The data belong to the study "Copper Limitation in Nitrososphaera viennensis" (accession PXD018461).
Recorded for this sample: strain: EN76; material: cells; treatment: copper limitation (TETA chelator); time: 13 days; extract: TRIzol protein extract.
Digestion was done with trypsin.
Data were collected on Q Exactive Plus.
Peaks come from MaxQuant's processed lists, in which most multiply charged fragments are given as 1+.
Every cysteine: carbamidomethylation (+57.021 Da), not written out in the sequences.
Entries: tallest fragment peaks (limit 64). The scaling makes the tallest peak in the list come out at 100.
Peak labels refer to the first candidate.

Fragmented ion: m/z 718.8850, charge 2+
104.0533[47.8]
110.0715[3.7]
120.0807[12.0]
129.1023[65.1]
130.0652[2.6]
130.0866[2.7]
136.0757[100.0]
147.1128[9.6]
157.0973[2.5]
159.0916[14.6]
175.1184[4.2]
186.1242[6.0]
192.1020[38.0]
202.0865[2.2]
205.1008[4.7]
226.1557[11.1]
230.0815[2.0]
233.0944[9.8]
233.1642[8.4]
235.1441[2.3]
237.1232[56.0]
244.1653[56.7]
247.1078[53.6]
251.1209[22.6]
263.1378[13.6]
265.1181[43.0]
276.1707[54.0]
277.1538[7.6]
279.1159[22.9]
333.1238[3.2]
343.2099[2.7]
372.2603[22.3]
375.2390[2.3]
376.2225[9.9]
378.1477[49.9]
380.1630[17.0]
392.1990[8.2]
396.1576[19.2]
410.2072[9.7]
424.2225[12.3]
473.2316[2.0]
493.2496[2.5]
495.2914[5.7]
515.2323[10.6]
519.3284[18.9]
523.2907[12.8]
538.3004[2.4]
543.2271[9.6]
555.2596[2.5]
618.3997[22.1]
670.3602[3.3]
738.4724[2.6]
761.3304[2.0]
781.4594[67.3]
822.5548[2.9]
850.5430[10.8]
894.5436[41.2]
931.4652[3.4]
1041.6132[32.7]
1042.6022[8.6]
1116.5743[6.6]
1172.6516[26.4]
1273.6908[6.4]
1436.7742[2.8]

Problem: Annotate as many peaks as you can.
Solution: 104.0533 -> Imm-M, 120.0807 -> Imm-F, 129.1023 -> y1-H2O+, 130.0866 -> y1-NH3+, 136.0757 -> Imm-Y, 147.1128 -> y1+, 205.1008 -> internal TM-CO, 226.1557 -> y2-H2O+, 233.0944 -> internal TM, 235.1441 -> internal YV-CO, 237.1232 -> a2+, 244.1653 -> y2+, 247.1078 -> b2-H2O+, 251.1209 -> internal MF-CO, 263.1378 -> internal YV, 265.1181 -> b2+, 276.1707 -> internal FK, 277.1538 -> internal IY, 279.1159 -> internal MF, 372.2603 -> y3+, 375.2390 -> internal VFK, 376.2225 -> internal IYV, 378.1477 -> b3-H2O+, 380.1630 -> internal TMF, 392.1990 -> internal MFI, 396.1576 -> b3+, 410.2072 -> internal YVF, 424.2225 -> internal FIY, 493.2496 -> internal TMFI, 515.2323 -> a4+, 519.3284 -> y4+, 523.2907 -> internal FIYV, 538.3004 -> internal YVFK, 543.2271 -> b4+, 555.2596 -> internal MFIY, 618.3997 -> y5+, 781.4594 -> y6+, 894.5436 -> y7+, 1041.6132 -> y8+, 1172.6516 -> y9+, 1273.6908 -> y10+

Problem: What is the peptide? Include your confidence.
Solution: YTMFIYVFKPK [99%]